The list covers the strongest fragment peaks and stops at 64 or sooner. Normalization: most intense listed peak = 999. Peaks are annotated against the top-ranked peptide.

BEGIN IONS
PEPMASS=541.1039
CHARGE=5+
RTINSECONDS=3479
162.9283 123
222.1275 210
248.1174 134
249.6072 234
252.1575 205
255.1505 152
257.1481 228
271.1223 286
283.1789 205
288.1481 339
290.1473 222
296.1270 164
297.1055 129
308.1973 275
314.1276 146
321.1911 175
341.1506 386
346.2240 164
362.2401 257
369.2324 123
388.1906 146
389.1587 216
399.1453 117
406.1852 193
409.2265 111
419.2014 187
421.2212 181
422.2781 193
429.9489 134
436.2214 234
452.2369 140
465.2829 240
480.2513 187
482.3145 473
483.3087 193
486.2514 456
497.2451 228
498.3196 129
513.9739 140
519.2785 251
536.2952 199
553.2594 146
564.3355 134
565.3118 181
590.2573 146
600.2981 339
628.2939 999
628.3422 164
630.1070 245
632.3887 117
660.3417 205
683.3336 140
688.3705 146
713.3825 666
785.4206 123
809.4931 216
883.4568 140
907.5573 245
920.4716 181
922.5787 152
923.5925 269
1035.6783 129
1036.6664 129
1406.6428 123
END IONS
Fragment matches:
482.31	y4
809.49	y8
922.58	y9
308.20	y9+++
1035.68	y10
288.15	b2
628.29	b5
465.28	y4-NH3
271.12	b2-NH3
600.30	b10-NH3++
497.25	internal RPEN
Possible identities:
1. MRPENLAQYIGQQHLLAAGKPLPR [high, 90%]
Intensity explained: 27%
Bonds covered: 6 of 23
Stretches of unproven order: M1-R2, P3-N5, L6-H14, A17-K20, P21-R24

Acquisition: Digested with trypsin.